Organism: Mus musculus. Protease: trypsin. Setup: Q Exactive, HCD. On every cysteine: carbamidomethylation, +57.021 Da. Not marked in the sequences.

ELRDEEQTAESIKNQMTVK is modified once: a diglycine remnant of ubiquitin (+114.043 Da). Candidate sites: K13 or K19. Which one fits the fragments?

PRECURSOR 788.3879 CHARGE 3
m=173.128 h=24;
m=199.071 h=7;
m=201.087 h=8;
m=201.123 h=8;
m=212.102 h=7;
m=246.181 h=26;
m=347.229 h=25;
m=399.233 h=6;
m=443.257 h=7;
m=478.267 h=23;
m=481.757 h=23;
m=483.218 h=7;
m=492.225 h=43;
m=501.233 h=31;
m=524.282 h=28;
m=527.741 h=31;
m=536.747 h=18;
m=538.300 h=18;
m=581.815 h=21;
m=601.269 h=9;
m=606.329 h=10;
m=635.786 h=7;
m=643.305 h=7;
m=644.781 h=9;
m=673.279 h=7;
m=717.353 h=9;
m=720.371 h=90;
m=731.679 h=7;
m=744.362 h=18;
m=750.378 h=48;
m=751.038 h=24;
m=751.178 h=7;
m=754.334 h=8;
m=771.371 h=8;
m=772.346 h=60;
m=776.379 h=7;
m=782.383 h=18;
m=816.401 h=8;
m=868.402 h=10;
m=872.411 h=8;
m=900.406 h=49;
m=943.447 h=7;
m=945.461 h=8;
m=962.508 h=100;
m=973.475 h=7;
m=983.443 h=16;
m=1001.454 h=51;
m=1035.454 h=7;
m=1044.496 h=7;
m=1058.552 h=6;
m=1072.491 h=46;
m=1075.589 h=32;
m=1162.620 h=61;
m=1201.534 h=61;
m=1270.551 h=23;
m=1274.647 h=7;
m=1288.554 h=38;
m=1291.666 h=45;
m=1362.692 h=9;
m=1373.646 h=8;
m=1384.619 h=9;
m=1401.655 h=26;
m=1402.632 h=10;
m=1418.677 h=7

Putting the modification on K13 matches y2 at 246.181, y3 at 347.229 and y4 at 478.267; putting it on K19 does not. The peptide is ELRDEEQTAESIK[+114.0429]NQMTVK, with the modification on K13.

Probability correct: 0.99
Peak identities: 173.128 [int(SI-28)], 201.087 [int(AE)], 201.123 [int(SI)], 246.181 [y2], 347.229 [y3], 399.233 [b3], 478.267 [y4], 481.757 [y7^2], 492.225 [b8-18^2], 501.233 [b8^2], 527.741 [b9-18^2], 536.747 [b9^2], 538.300 [y8^2], 581.815 [y9^2], 601.269 [b10^2], 606.329 [y5], 635.786 [b11-18^2], 643.305 [b5], 644.781 [b11^2], 720.371 [y6], 754.334 [b6-18], 772.346 [b6], 782.383 [precursor-18^3], 872.411 [a7], 900.406 [b7], 943.447 [b15^2], 962.508 [y7], 983.443 [b8-18], 1001.454 [b8], 1044.496 [a9], 1072.491 [b9], 1075.589 [y8], 1162.620 [y9], 1201.534 [b10], 1270.551 [b11-18], 1274.647 [y10-17], 1288.554 [b11], 1291.666 [y10], 1362.692 [y11], 1373.646 [a12], 1384.619 [b12-17], 1401.655 [b12]